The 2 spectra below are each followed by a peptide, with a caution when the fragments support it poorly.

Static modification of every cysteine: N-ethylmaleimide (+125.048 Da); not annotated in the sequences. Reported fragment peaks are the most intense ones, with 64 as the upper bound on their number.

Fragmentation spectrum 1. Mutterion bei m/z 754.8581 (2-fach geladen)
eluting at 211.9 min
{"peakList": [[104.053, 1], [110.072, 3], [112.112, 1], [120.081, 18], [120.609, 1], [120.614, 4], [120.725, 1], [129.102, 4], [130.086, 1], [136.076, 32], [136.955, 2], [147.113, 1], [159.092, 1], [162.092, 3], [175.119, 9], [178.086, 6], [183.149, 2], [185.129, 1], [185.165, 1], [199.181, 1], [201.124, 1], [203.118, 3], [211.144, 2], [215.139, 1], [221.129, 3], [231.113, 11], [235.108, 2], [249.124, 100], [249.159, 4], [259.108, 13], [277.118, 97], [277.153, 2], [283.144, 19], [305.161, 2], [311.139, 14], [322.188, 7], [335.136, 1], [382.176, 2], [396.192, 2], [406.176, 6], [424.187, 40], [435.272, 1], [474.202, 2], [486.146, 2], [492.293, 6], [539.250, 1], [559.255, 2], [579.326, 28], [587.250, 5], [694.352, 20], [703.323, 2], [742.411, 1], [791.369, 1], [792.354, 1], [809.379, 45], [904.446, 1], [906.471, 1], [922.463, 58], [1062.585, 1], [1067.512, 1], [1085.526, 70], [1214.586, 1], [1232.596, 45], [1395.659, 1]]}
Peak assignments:
  120.081 F immonium
  136.076 Y immonium
  175.119 y_1+
  249.124 a_2+
  249.159 internal YL-CO
  259.108 b_2-H2O+
  277.118 b_2+
  277.153 internal YL
  283.144 internal YF-CO
  305.161 y_2-NH3+
  311.139 internal YF
  322.188 y_2+
  396.192 a_3+
  406.176 b_3-H2O+
  424.187 b_3+
  435.272 y_3+
  474.202 internal YFY
  492.293 y_4+
  539.250 internal FYLD
  559.255 a_4+
  579.326 y_5+
  587.250 b_4+
  694.352 y_6+
  791.369 y_7-H2O+
  792.354 y_7-NH3+
  809.379 y_7+
  904.446 y_8-H2O+
  922.463 y_8+
  1067.512 y_9-H2O+
  1085.526 y_9+
  1214.586 y_10-H2O+
  1232.596 y_10+
  1395.659 y_11+
What it could be:
* [+42.0106]-AYFYLDDSGIFR, probability 80%
* something unlisted, probability 20%

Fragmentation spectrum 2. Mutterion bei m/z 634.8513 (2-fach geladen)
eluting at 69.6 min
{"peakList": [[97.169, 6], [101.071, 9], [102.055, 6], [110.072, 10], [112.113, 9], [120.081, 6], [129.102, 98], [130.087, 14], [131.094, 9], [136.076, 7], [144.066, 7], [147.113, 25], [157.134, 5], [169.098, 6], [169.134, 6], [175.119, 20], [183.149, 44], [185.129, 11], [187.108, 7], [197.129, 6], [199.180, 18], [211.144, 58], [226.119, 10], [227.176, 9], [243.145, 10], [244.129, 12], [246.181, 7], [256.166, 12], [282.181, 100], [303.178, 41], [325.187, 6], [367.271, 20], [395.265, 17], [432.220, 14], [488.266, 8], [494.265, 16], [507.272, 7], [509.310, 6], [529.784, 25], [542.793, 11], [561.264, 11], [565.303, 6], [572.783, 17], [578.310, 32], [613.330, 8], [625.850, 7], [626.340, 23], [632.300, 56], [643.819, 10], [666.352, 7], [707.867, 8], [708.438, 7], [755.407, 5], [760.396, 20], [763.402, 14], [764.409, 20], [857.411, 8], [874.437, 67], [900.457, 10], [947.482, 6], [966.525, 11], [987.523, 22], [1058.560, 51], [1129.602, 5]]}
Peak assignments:
  101.071 Q immonium
  102.055 E immonium
  112.113 a_1+
  157.134 internal AI-CO
  175.119 y_1+
  183.149 a_2+
  185.129 internal AI
  211.144 b_2+
  243.145 internal NK
  256.166 internal AAI
  282.181 b_3+
  303.178 y_2+
  367.271 a_4+
  395.265 b_4+
  432.220 y_3+
  494.265 y_8++
  509.310 b_5+
  529.784 y_9++
  561.264 y_4+
  565.303 y_10++
  625.850 precursor-H2O++
  626.340 precursor-NH3++
  632.300 y_5+
  708.438 b_7+
  760.396 y_6+
  857.411 y_7-NH3+
  874.437 y_7+
  966.525 b_9+
  987.523 y_8+
  1058.560 y_9+
  1129.602 y_10+
What it could be:
* [+26.0157]-LAAINKAEEQR, probability 85%
* something unlisted, probability 15%
Modified residues: an acetaldehyde adduct on the N-terminus | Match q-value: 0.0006

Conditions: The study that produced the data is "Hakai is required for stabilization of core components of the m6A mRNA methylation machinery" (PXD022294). Origin (species): Drosophila melanogaster. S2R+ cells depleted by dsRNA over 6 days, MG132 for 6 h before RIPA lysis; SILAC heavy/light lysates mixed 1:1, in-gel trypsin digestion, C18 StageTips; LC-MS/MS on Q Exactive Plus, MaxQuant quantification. Experimental condition: strain: S2R+; material: cells; genotype: control knockdown (lacZ dsRNA). Protease used: trypsin. Tandem mass spectra were obtained on Q Exactive Plus by means of HCD fragmentation.